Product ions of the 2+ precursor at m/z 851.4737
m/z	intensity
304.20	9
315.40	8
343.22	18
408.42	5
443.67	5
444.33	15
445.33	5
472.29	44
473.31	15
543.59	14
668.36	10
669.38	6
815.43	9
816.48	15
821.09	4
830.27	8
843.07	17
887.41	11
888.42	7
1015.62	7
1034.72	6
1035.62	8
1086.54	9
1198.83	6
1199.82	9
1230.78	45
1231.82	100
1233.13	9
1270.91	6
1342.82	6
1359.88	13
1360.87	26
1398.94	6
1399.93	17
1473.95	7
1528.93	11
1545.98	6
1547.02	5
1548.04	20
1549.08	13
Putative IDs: {"(tmt)-LEPVFAQALAEER": "very strong"}
Mods: a TMT 6/10/11-plex tag on the N-terminus
Precursor error: +1.7 ppm
Backbone bonds with an ion: 7 of 12
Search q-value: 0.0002
From protein: Structural maintenance of chromosomes protein (PAPYR_1950, A0ABQ8UV10)
Observed mass: 1700.933 Da
Assigned peaks:
304.20	9	y2
315.40	8	a1
343.22	18	b1
408.42	5	n/a
443.67	5	n/a
444.33	15	a2
445.33	5	n/a
472.29	44	b2
473.31	15	b2 13C
543.59	14	n/a
668.36	10	b4
669.38	6	b4 13C
815.43	9	b5
816.48	15	y7
821.09	4	n/a
830.27	8	n/a
843.07	17	n/a
887.41	11	y8
888.42	7	y8 13C
1015.62	7	n/a
1034.72	6	y9
1035.62	8	n/a
1086.54	9	n/a
1198.83	6	b9
1199.82	9	n/a
1230.78	45	y11
1231.82	100	n/a
1233.13	9	n/a
1270.91	6	n/a
1342.82	6	n/a
1359.88	13	y12
1360.87	26	n/a
1398.94	6	b11
1399.93	17	n/a
1473.95	7	n/a
1528.93	11	n/a
1545.98	6	n/a
1547.02	5	n/a
1548.04	20	n/a
1549.08	13	n/a

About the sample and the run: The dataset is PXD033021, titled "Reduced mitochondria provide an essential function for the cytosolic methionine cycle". The specimen is from Paratrimastix pyriformis. Sample details: material: cells; tmt channels: differential centrifugation subcellular fractions (LOPIT). Proteins were cut into peptides with trypsin. Measured on Orbitrap Fusion (CID). Low-resolution MS/MS; allow 0.5 m/z on fragment masses.